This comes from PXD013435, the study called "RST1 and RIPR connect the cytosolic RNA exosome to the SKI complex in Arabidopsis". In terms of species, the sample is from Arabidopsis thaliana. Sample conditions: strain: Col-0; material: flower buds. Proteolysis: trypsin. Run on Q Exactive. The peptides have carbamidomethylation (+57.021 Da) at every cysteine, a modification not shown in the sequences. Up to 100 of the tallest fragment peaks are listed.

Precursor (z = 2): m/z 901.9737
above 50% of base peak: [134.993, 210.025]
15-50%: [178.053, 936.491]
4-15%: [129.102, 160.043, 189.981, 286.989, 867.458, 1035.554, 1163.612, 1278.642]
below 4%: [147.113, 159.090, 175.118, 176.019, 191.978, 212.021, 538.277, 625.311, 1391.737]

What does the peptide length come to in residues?
16 residues.

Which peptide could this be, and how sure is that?
SPLNLDQVPTLSPEHR (99%)

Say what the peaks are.
  175.12 y1
  538.28 y4
  625.31 y5
  936.49 y8
  1035.55 y9
  1163.61 y10
  1278.64 y11
  1391.74 y12
  867.46 b8

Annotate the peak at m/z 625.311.
The signal at m/z 625.311 corresponds to y5, namely the last 5 residues (SPEHR), charge 1+.